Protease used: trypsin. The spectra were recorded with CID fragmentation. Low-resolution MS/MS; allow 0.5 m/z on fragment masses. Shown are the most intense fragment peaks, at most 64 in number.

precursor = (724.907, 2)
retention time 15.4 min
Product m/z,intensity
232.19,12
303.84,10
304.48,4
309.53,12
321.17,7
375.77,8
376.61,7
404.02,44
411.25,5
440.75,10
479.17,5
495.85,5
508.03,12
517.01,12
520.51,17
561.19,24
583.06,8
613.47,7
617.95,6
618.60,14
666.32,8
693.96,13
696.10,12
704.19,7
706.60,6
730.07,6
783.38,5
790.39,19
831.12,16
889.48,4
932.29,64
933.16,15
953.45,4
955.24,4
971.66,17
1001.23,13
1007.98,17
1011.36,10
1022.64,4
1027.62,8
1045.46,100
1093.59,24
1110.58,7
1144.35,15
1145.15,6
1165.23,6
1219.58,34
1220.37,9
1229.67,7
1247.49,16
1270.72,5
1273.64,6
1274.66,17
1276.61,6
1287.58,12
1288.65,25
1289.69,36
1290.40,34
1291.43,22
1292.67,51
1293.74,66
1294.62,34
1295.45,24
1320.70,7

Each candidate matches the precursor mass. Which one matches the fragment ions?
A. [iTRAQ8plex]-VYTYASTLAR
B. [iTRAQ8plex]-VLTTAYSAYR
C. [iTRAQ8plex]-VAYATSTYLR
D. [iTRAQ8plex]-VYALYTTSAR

The answer is [iTRAQ8plex]-VLTTAYSAYR, option B. Matched b and y ions: 6 for A, 11 for B, 3 for C and 3 for D.

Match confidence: 99%
Interpreted peaks: 404.02 is b1, 479.17 is y4-NH3, 730.07 is y6, 790.39 is b5, 831.12 is y7, 932.29 is y8, 933.16 is y8 M+1, 953.45 is b6, 1022.64 is b7-H2O, 1027.62 is y9-H2O, 1045.46 is y9, 1093.59 is b8-H2O, 1274.66 is b9